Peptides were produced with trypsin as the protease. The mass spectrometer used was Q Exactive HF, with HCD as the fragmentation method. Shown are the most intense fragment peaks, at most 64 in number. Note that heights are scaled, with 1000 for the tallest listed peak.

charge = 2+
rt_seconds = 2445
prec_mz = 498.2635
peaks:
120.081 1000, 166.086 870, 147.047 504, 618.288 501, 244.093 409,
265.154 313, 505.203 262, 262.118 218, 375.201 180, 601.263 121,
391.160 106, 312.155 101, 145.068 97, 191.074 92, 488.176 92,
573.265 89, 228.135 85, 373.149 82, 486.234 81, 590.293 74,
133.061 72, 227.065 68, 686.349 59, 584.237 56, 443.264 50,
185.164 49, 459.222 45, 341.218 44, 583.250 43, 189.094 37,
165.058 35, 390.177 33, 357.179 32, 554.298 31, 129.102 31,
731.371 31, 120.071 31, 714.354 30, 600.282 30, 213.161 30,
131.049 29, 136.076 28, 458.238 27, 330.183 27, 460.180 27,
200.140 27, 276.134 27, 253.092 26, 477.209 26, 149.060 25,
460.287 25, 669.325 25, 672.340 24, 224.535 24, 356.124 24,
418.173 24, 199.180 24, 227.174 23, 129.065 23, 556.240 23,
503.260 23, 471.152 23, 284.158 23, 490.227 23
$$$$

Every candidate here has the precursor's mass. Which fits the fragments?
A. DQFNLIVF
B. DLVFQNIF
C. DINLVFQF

A, which is DQFNLIVF. The b and y ions that match come to 7 for A, 1 for B and 1 for C.

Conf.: near certain, 99%
Annotation:
imm(F): 120.081
y1+: 166.086
internal IV-CO: 185.164
internal LI-CO: 199.180
internal NL-CO: 200.140
internal IV: 213.161
b2-NH3+: 227.065
internal LI: 227.174
internal NL: 228.135
b2+: 244.093
internal FN: 262.118
y2+: 265.154
internal QF: 276.134
internal NLI: 341.218
b3-H2O+: 373.149
internal FNL: 375.201
internal QFN: 390.177
b3+: 391.160
a4+: 477.209
b4-NH3+: 488.176
internal QFNL: 503.260
b4+: 505.203
a5+: 590.293
b5-H2O+: 600.282
b5-NH3+: 601.263
b5+: 618.288
b6+: 731.371